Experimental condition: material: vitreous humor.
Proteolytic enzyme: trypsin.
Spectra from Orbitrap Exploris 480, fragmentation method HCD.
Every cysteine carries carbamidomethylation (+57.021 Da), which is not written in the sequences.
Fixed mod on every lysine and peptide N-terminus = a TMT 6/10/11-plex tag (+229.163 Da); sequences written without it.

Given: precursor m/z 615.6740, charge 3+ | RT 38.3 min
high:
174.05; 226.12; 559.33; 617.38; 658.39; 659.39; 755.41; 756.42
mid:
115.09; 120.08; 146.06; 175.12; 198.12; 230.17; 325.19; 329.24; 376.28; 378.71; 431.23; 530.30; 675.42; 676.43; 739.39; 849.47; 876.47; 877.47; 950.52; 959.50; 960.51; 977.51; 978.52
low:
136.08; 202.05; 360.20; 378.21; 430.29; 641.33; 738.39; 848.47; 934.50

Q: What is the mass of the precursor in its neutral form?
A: Applying (m/z − 1.00728) × 3 yields 1844.000 Da.

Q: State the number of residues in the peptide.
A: Residues: 14.

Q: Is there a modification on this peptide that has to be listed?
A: Yes, the peptide bears dioxidation on W5.

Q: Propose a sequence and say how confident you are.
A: VTEVW(+31.99)TLPQVAGQR (confidence 90%)

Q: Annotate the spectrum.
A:
755.41 → y(7)
559.33 → b(3)
658.39 → b(4)
530.30 → y(5)
876.47 → b(5)
230.17 → tag ion
431.23 → y(4)
175.12 → y(1)
329.24 → b(1)
325.19 → internal PQV
977.51 → b(6)
959.50 → b(6)-H2O
430.29 → b(2)
641.33 → y(6)-NH3
360.20 → y(3)
378.21 → y(7)++
738.39 → y(7)-NH3
848.47 → a(5)

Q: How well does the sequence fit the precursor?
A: With a calculated m/z of 615.6738, the error comes to +0.4 ppm.

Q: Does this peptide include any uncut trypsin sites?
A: No missed sites.

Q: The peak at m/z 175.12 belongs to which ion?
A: The peak at m/z 175.12 belongs to y(1), i.e. the last residue (R), charge 1+.

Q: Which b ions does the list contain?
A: b1, b2, b3, b4, b5 and b6.